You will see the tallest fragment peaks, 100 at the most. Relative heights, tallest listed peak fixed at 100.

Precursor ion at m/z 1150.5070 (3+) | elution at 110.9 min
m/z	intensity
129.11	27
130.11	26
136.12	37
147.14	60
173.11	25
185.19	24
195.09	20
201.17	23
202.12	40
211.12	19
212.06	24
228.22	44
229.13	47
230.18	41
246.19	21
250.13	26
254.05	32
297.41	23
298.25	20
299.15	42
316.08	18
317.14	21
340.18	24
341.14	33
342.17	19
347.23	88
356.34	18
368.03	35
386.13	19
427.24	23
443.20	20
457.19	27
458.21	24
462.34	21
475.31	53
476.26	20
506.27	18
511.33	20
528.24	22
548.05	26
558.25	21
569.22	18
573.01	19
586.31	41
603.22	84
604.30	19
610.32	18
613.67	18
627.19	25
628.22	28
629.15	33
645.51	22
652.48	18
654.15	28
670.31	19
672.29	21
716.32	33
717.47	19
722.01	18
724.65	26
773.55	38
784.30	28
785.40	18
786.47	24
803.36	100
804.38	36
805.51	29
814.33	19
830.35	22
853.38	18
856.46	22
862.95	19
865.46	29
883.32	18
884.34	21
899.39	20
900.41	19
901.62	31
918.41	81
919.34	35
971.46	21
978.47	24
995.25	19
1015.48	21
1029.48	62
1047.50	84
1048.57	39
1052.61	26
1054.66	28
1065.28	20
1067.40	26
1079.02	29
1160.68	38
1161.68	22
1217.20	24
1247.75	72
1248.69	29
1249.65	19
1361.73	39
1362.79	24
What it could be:
- INNSGSNNNDNSNYTQS[Phospho]PSNSLEDSIQQTVK | 0.70
- INNSGSNNNDNSNYT[Phospho]QSPSNSLEDSIQQTVK | 0.15
- INNSGSNNNDNS[Phospho]NYTQSPSNSLEDSIQQTVK | 0.05
Localization is not certain.
From protein: Transcription factor RLM1 (RLM1, Q12224)
Observed mass: 3448.499 Da
Interpreted peaks (best match): 129.11 y1-H2O | 136.12 Imm-Y | 147.14 y1 | 211.12 b2-NH3 | 228.22 b2 or y2-H2O | 246.19 y2 | 347.23 y3 | 457.19 y4-H2O | 475.31 y4 | 476.26 y4 M+1 | 603.22 y5 | 604.30 y5 M+1 | 670.31 b7-NH3 | 716.32 y6 | 717.47 y6 M+1 | 773.55 y14++ | 784.30 b8-NH3 | 785.40 b8-NH3 M+1 | 786.47 y7-NH3 | 803.36 y7 | 804.38 y7 M+1 | 918.41 y8 | 919.34 y8 M+1 | 971.46 y17++ | 1047.50 y9 | 1048.57 y9 M+1 | 1160.68 y10 | 1161.68 y10 M+1 | 1247.75 y11 | 1248.69 y11 M+1 | 1361.73 y12 | 1362.79 y12 M+1

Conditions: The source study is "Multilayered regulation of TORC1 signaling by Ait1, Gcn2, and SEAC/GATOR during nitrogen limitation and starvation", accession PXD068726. Biological source: Saccharomyces cerevisiae. Proteolytic enzyme: trypsin. Data acquired on Orbitrap Fusion Lumos. Fragment m/z values are accurate only to about 0.5.